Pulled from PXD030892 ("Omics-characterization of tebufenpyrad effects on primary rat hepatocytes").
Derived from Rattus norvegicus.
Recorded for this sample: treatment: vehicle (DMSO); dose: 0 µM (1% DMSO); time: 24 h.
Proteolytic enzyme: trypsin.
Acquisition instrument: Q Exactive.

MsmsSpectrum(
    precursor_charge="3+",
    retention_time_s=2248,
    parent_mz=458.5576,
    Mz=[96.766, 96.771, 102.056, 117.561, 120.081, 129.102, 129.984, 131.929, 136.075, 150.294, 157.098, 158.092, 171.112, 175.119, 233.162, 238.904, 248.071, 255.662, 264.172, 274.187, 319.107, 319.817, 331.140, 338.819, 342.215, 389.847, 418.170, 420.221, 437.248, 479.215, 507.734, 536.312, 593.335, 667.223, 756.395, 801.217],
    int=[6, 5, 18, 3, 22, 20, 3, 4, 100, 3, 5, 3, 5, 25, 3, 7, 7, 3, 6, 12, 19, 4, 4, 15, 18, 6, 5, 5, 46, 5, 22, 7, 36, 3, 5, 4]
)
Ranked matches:
1) SC(+57.02)AVAEYGVYVR | confident
PTMs: carbamidomethylation on C2
Molecular formula: C60H92N16O19S
Explained intensity: 69%
Cleavages seen: 9 of 11
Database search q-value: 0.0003
Protein: Haptoglobin (Hp, P06866)
Position in protein: 321-332
Precursor neutral mass: 1372.651 Da
Fragment assignments: imm. E 102.06, GV-CO internal 129.10, imm. Y 136.08, GV internal 157.10, y1-NH3 158.09, AV internal 171.11, y1 175.12, b2 248.07, y2 274.19, b3 319.11, C(+57.02)AV internal 331.14, b4 418.17, y3-NH3 420.22, y3 437.25, y4 536.31, y5 593.34, y6 756.40